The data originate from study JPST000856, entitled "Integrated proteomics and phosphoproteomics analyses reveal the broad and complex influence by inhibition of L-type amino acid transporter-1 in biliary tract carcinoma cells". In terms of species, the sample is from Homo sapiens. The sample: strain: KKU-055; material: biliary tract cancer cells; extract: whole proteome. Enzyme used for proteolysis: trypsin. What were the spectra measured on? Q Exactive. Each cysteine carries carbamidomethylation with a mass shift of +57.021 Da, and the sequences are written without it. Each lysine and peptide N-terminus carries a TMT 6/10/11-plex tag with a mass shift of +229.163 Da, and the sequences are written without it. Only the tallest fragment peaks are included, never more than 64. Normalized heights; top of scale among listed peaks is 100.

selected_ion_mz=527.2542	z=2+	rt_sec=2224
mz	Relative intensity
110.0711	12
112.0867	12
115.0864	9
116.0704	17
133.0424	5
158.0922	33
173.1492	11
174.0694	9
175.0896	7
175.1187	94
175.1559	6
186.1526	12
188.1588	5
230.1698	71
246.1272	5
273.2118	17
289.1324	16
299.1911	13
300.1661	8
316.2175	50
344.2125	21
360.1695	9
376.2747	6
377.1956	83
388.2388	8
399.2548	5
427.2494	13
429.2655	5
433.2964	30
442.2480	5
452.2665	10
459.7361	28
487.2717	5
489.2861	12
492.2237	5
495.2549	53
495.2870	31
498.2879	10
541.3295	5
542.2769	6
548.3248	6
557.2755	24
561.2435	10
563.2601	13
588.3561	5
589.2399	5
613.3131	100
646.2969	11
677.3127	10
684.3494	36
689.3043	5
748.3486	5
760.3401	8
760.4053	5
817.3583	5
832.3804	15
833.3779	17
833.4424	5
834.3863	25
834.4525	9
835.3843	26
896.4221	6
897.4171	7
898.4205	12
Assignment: NM(+15.99)ADAMR
Est. probability: 0.99
Other contenders: nothing close
Modifications: oxidation on M2 | Monoisotopic mass: 1052.4946 Da | Precursor mass error: -0.7 ppm | Matched intensity: 57% | Backbone bonds with an ion: 6 of 6 | Protein match: ATP-citrate synthase (ACLY, P53396) | Protein positions: 555-561 | Measured neutral mass: 1052.494 Da
Peaks accounted for:
- 613.31: b4-CH4SO
- 175.12: y1
- 377.20: y3
- 230.17: cleaved tag
- 495.25: parent-CH4SO²⁺
- 316.22: a1
- 684.35: b5-CH4SO
- 158.09: y1-NH3
- 344.21: b1
- 289.13: y2-NH3
- 427.25: b2-CH4SO
- 563.26: y5
- 112.09: imm(R-NH3)
- 646.30: y6-CH4SO
- 498.29: b3-CH4SO
- 677.31: b4
- 360.17: y3-NH3
- 492.22: y4
- 748.35: b5